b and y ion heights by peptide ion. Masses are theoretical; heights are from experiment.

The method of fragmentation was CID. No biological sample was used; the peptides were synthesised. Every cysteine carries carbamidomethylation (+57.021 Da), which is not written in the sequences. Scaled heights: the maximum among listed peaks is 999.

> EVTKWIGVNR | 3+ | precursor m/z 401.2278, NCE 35
145.085 <1> "y2^2"
175.119 <12> "y1"
194.619 <14> "y3^2"
223.130 <125> "y4^2"
229.118 <7> "b2"
279.672 <21> "y5^2"
289.162 <79> "y2"
322.674 <2> "b5^2"
330.166 <1> "b3"
372.711 <44> "y6^2"
379.216 <8> "b6^2"
388.230 <67> "y3"
436.759 <69> "y7^2"
445.252 <999> "y4"
457.261 <3> "b8^2"
458.261 <3> "b4"
487.283 <64> "y8^2"
514.282 <12> "b9^2"
536.817 <5> "y9^2"
558.336 <16> "y5"
644.340 <2> "b5"
744.415 <1> "y6"
757.424 <2> "b6"

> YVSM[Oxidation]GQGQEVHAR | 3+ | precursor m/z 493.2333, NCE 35
175.119 <9> "y1"
192.111 <1> "y3^2"
241.645 <8> "y4^2"
246.156 <11> "y2"
263.139 <120> "b2"
306.167 <1> "y5^2"
350.171 <20> "b3"
370.196 <4> "y6^2"
383.215 <32> "y3"
398.707 <28> "y7^2"
462.736 <35> "y8^2"
491.247 <4> "y9^2"
554.228 <3> "b5"
564.764 <49> "y10^2"
608.280 <999> "y11^2"
611.326 <23> "y5"
616.772 <10> "b11^2"
657.815 <70> "y12^2"
682.286 <13> "b6"
739.308 <8> "b7"
739.385 <8> "y6"
796.406 <13> "y7"
867.367 <1> "b8"
981.486 <5> "y9"

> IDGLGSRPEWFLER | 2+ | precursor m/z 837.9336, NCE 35
286.140 <59> "b3"
304.162 <23> "y2"
350.193 <1> "b7^2"
399.224 <9> "b4"
417.246 <44> "y3"
456.245 <8> "b5"
463.241 <4> "b9^2"
488.748 <13> "y7^2"
543.277 <9> "b6"
556.280 <8> "b10^2"
564.314 <91> "y4"
566.799 <20> "y8^2"
610.315 <43> "y9^2"
638.825 <82> "y10^2"
695.367 <55> "y11^2"
699.378 <259> "b7"
750.393 <730> "y5"
781.392 <75> "y13^2"
796.431 <40> "b8"
879.436 <27> "y6"
925.474 <448> "b9"
976.489 <999> "y7"
1111.553 <106> "b10"
1132.590 <7> "y8"
1219.622 <4> "y9"
1258.621 <128> "b11"
1276.643 <13> "y10"
1371.706 <109> "b12"
1389.727 <5> "y11"
1500.748 <357> "b13"
1561.776 <1> "y13"

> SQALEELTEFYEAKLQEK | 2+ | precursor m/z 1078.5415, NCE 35
400.219 <36> "b4"
404.214 <42> "y3"
517.298 <247> "y4"
529.262 <57> "b5"
578.306 <10> "y9^2"
645.393 <160> "y5"
658.304 <93> "b6"
693.351 <15> "y11^2"
716.430 <283> "y6"
749.893 <22> "y12^2"
771.388 <101> "b7"
814.414 <61> "y13^2"
820.396 <15> "b14^2"
845.473 <300> "y7"
872.436 <75> "b8"
876.938 <21> "b15^2"
878.936 <143> "y14^2"
935.478 <252> "y15^2"
970.996 <430> "y16^2"
1001.479 <107> "b9"
1005.489 <71> "b17^2"
1008.536 <540> "y8"
1035.026 <72> "y17^2"
1148.547 <118> "b10"
1155.604 <763> "y9"
1284.647 <502> "y10"
1311.610 <89> "b11"
1385.695 <999> "y11"
1440.653 <69> "b12"
1498.779 <439> "y12"
1511.690 <84> "b13"
1627.821 <318> "y13"
1639.785 <33> "b14"
1752.869 <168> "b15"
1756.864 <217> "y14"
1869.948 <34> "y15"
1880.928 <100> "b16"
1940.985 <44> "y16"

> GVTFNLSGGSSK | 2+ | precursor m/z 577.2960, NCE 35
234.145 <46> "y2"
258.145 <101> "b3"
321.177 <70> "y3"
375.193 <6> "y8^2"
378.198 <67> "y4"
405.213 <34> "b4"
435.220 <319> "y5"
448.727 <45> "y9^2"
499.251 <999> "y10^2"
519.256 <66> "b5"
522.252 <606> "y6"
548.785 <11> "y11^2"
632.340 <183> "b6"
635.336 <293> "y7"
719.372 <97> "b7"
749.379 <550> "y8"
776.394 <25> "b8"
833.415 <53> "b9"
896.447 <328> "y9"
920.447 <59> "b10"
997.495 <365> "y10"
1007.479 <26> "b11"

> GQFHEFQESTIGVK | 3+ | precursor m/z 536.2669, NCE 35
152.105 <16> "y3^2"
186.087 <107> "b2"
246.181 <39> "y2"
259.171 <31> "y5^2"
300.132 <4> "b5^2"
302.687 <17> "y6^2"
303.203 <186> "y3"
333.156 <23> "b3"
367.208 <49> "y7^2"
373.666 <127> "b6^2"
416.287 <212> "y4"
431.237 <165> "y8^2"
437.696 <535> "b7^2"
470.215 <100> "b4"
502.217 <489> "b8^2"
504.772 <96> "y9^2"
517.334 <339> "y5"
545.733 <73> "b9^2"
569.293 <38> "y10^2"
596.257 <69> "b10^2"
599.257 <45> "b5"
604.366 <709> "y6"
637.822 <95> "y11^2"
652.799 <46> "b11^2"
681.310 <59> "b12^2"
711.357 <999> "y12^2"
730.844 <173> "b13^2"
733.409 <922> "y7"
746.326 <193> "b6"
775.386 <6> "y13^2"
861.468 <79> "y8"
874.384 <126> "b7"
1003.427 <20> "b8"
1008.536 <2> "y9"
1090.459 <7> "b9"
1137.579 <9> "y10"
1191.506 <3> "b10"
1361.612 <1> "b12"

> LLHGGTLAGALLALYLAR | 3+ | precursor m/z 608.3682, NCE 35
175.119 <25> "y1"
211.132 <8> "b4^2"
227.175 <7> "b2"
246.156 <327> "y2"
290.166 <3> "b6^2"
318.197 <10> "y5^2"
359.240 <311> "y3"
364.234 <16> "b3"
382.227 <6> "b8^2"
410.258 <81> "y7^2"
410.737 <81> "b9^2"
421.256 <6> "b4"
446.256 <67> "b10^2"
466.800 <34> "y8^2"
478.277 <11> "b5"
502.798 <447> "b11^2"
522.303 <874> "y4"
530.829 <8> "y10^2"
559.340 <875> "b12^2"
566.348 <15> "y11^2"
579.325 <12> "b6"
594.859 <983> "b13^2"
622.890 <8> "y12^2"
635.388 <539> "y5"
651.401 <902> "b14^2"
673.414 <10> "y13^2"
692.409 <10> "b7"
701.924 <2> "y14^2"
706.425 <613> "y6"
730.435 <13> "y15^2"
732.932 <759> "b15^2"
763.446 <22> "b8"
789.474 <999> "b16^2"
819.509 <215> "y7"
820.468 <131> "b9"
855.507 <7> "y17^2"
891.505 <69> "b10"
932.593 <23> "y8"
1004.589 <99> "b11"
1060.651 <4> "y10"
1117.673 <16> "b12"
1188.710 <20> "b13"
1244.772 <3> "y12"
1301.794 <1> "b14"
1464.857 <5> "b15"

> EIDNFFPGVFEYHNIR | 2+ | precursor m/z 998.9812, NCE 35
288.203 <2> "y2"
358.161 <2> "b3"
402.246 <25> "y3"
472.204 <5> "b4"
539.277 <52> "y8^2"
539.305 <52> "y4"
567.788 <7> "y9^2"
616.315 <51> "y10^2"
619.272 <47> "b5"
689.849 <60> "y11^2"
702.368 <80> "y5"
763.383 <23> "y12^2"
766.341 <57> "b6"
798.362 <8> "b13^2"
820.404 <121> "y13^2"
831.411 <73> "y6"
855.383 <8> "b14^2"
863.393 <6> "b7"
877.918 <52> "y14^2"
911.925 <6> "b15^2"
920.415 <5> "b8"
934.460 <33> "y15^2"
978.479 <240> "y7"
1019.483 <14> "b9"
1077.548 <33> "y8"
1134.569 <60> "y9"
1166.552 <9> "b10"
1231.622 <999> "y10"
1295.594 <11> "b11"
1378.690 <203> "y11"
1458.658 <10> "b12"
1525.759 <21> "y12"
1595.717 <19> "b13"
1639.802 <2> "y13"
1709.759 <6> "b14"
1754.828 <3> "y14"
1822.844 <16> "b15"

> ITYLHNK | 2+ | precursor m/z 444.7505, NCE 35
147.113 <18> "y1"
215.139 <238> "b2"
256.153 <4> "y4^2"
261.156 <122> "y2"
314.676 <14> "b5^2"
337.685 <166> "y5^2"
378.202 <50> "b3"
388.208 <272> "y6^2"
398.215 <173> "y3"
491.286 <33> "b4"
511.299 <180> "y4"
628.345 <132> "b5"
674.362 <999> "y5"
742.388 <38> "b6"
775.410 <252> "y6"

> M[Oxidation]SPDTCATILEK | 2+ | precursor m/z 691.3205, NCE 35
235.075 <199> "b2"
276.155 <45> "y2"
332.127 <9> "b3"
337.708 <3> "y6^2"
389.239 <174> "y3"
417.723 <2> "y7^2"
447.154 <23> "b4"
468.247 <9> "y8^2"
502.324 <74> "y4"
548.202 <32> "b5"
574.287 <735> "y10^2"
603.371 <95> "y5"
674.408 <125> "y6"
708.233 <6> "b6"
779.270 <47> "b7"
834.439 <135> "y7"
880.318 <41> "b8"
935.487 <87> "y8"
993.402 <79> "b9"
1050.514 <72> "y9"
1106.486 <44> "b10"
1147.566 <999> "y10"
1234.598 <40> "y11"
1235.528 <65> "b11"

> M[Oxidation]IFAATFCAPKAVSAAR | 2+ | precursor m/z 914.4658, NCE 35
261.127 <12> "b2"
317.193 <12> "y3"
400.243 <25> "y8^2"
404.225 <114> "y4"
408.195 <138> "b3"
479.232 <73> "b4"
503.294 <100> "y5"
515.777 <45> "y10^2"
550.269 <87> "b5"
574.331 <162> "y6"
589.311 <65> "y11^2"
627.804 <57> "b11^2"
639.835 <229> "y12^2"
651.317 <74> "b6"
663.323 <54> "b12^2"
675.353 <112> "y13^2"
702.426 <76> "y7"
710.872 <205> "y14^2"
756.373 <81> "b14^2"
784.406 <901> "y15^2"
791.891 <147> "b15^2"
798.385 <112> "b7"
799.478 <960> "y8"
827.410 <106> "b16^2"
840.948 <318> "y16^2"
870.516 <999> "y9"
958.416 <59> "b8"
1029.453 <147> "b9"
1030.546 <917> "y10"
1126.506 <88> "b10"
1177.615 <589> "y11"
1254.601 <35> "b11"
1278.662 <732> "y12"
1325.638 <145> "b12"
1349.699 <344> "y13"
1420.737 <163> "y14"
1424.707 <141> "b13"
1511.739 <15> "b14"
1567.805 <176> "y15"
1582.776 <31> "b15"
1653.813 <164> "b16"
1680.889 <67> "y16"

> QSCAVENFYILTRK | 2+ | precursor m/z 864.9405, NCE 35
303.214 <90> "y2"
376.129 <54> "b3"
404.262 <219> "y3"
447.166 <77> "b4"
517.346 <737> "y4"
527.806 <37> "y8^2"
546.234 <120> "b5"
592.327 <113> "y9^2"
630.430 <438> "y5"
641.861 <87> "y10^2"
675.277 <128> "b6"
677.380 <132> "y11^2"
757.395 <730> "y12^2"
789.320 <66> "b7"
791.888 <730> "b13^2"
793.493 <659> "y6"
800.911 <246> "y13^2"
936.388 <47> "b8"
940.561 <317> "y7"
1054.604 <789> "y8"
1099.451 <72> "b9"
1183.647 <999> "y9"
1212.535 <171> "b10"
1282.715 <413> "y10"
1325.620 <75> "b11"
1353.753 <193> "y11"
1426.667 <17> "b12"
1513.783 <81> "y12"
1582.768 <27> "b13"
1600.815 <23> "y13"

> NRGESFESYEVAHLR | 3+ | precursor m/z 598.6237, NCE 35
175.119 <76> "y1"
213.135 <83> "y3^2"
229.111 <12> "b4^2"
248.653 <75> "y4^2"
271.151 <46> "b2"
288.203 <182> "y2"
298.187 <103> "y5^2"
328.173 <26> "b3"
346.162 <45> "b6^2"
362.709 <70> "y6^2"
410.683 <50> "b7^2"
425.262 <543> "y3"
444.240 <154> "y7^2"
454.199 <97> "b8^2"
457.215 <136> "b4"
487.756 <291> "y8^2"
496.299 <999> "y4"
535.731 <100> "b9^2"
544.247 <154> "b5"
552.278 <54> "y9^2"
595.367 <110> "y5"
625.812 <37> "y10^2"
669.328 <65> "y11^2"
685.305 <66> "b12^2"
691.316 <240> "b6"
724.410 <809> "y6"
733.849 <22> "y12^2"
753.834 <260> "b13^2"
762.360 <68> "y13^2"
810.376 <199> "b14^2"
820.358 <417> "b7"
840.410 <24> "y14^2"
887.473 <172> "y7"
907.390 <342> "b8"
974.505 <195> "y8"
1070.454 <129> "b9"
1103.548 <22> "y9"
1199.496 <176> "b10"
1298.565 <16> "b11"
1369.602 <42> "b12"

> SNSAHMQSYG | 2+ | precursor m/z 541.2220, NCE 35
202.082 <46> "b2"
239.103 <194> "y2"
249.109 <1> "b5^2"
289.114 <12> "b3"
326.135 <127> "y3"
360.151 <5> "b4"
361.650 <1> "y6^2"
378.658 <8> "b7^2"
397.169 <9> "y7^2"
422.174 <32> "b8^2"
440.685 <5> "y8^2"
454.193 <33> "y4"
497.210 <58> "b5"
503.706 <999> "b9^2"
585.234 <36> "y5"
628.251 <56> "b6"
722.293 <40> "y6"
756.309 <420> "b7"
793.330 <44> "y7"
843.341 <454> "b8"
880.362 <126> "y8"
994.405 <2> "y9"
1006.405 <4> "b9"